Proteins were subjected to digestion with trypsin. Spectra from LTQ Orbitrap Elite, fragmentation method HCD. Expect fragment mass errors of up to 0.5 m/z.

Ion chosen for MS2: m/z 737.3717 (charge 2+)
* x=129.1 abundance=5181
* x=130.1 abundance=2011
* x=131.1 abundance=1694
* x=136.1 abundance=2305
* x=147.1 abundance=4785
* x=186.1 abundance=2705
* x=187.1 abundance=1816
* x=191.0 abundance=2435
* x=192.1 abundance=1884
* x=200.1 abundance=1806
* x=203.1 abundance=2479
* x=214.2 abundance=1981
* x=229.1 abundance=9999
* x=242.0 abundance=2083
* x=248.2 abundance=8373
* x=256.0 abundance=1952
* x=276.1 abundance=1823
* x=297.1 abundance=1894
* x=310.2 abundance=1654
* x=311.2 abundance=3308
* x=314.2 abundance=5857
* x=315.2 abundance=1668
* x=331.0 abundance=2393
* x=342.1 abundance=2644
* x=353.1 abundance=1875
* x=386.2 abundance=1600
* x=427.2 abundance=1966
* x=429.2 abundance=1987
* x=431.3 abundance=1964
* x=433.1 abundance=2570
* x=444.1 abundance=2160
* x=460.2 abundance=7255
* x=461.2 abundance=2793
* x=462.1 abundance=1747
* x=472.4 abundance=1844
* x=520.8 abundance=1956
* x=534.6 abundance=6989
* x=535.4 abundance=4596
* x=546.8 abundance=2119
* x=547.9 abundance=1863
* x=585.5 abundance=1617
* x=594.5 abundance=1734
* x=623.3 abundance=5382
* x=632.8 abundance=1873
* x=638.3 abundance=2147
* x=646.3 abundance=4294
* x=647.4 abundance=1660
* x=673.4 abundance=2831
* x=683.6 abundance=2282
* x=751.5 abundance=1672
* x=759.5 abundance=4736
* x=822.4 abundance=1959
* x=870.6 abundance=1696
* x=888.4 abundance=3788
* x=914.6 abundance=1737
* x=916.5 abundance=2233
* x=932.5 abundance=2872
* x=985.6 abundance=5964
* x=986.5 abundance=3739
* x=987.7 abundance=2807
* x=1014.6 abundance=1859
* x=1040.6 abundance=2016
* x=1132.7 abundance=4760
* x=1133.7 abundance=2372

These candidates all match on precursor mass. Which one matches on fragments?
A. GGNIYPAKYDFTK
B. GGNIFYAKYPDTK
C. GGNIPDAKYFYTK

B (GGNIFYAKYPDTK). In terms of matched b and y ions, the counts are 7 for A, 11 for B and 8 for C.

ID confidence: 0.99
Marked peaks: [(129.1, "y1-H2O"), (136.1, "imm(Y)"), (147.1, "y1"), (229.1, "b3"), (248.2, "y2"), (314.2, "a4"), (342.1, "b4"), (460.2, "y4"), (461.2, "y4 M+1"), (623.3, "y5"), (751.5, "y6"), (822.4, "y7"), (985.6, "y8"), (986.5, "y8 M+1"), (1014.6, "b9"), (1132.7, "y9"), (1133.7, "y9 M+1")]